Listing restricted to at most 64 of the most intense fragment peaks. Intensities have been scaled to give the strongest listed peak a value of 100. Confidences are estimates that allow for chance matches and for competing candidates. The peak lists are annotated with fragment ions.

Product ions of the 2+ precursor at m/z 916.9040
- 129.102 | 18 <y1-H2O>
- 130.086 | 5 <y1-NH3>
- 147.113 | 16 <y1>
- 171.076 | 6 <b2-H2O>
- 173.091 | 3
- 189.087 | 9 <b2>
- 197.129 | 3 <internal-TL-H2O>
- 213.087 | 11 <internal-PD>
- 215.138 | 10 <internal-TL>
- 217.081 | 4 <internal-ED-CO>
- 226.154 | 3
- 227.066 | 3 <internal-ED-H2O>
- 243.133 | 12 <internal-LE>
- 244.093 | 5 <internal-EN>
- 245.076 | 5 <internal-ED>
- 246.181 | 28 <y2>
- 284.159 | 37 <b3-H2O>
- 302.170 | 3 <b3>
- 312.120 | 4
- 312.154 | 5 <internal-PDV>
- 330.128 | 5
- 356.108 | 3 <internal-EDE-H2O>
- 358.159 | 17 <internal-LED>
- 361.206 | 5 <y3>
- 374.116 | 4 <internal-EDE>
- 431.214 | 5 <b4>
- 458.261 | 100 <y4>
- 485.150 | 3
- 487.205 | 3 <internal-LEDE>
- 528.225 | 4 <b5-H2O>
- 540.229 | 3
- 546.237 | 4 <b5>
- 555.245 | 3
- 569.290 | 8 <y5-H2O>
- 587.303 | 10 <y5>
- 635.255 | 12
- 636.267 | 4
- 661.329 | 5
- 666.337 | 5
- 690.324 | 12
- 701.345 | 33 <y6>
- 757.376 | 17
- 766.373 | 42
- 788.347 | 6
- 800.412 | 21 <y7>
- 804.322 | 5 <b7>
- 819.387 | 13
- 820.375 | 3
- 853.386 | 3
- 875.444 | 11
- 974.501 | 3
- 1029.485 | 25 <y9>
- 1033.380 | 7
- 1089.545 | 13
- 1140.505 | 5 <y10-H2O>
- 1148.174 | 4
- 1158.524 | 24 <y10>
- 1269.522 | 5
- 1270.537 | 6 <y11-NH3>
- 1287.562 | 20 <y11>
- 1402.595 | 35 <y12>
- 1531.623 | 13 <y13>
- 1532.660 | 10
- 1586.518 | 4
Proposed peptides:
1. STLEDEENDVNEPDVK - 0.99
Chemical formula: C74H117N19O35
Error: -1.4 ppm
Matched intensity: 72%
Protein's organism: Homo sapiens

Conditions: Sample origin: Homo sapiens. Experimental condition: strain: K562; treatment: none (nuclear proteome); extract: nuclear extract, FASP digest; method: label-free, SAX fractionation; fraction: SAX pH 3. Fragmentation technique: HCD.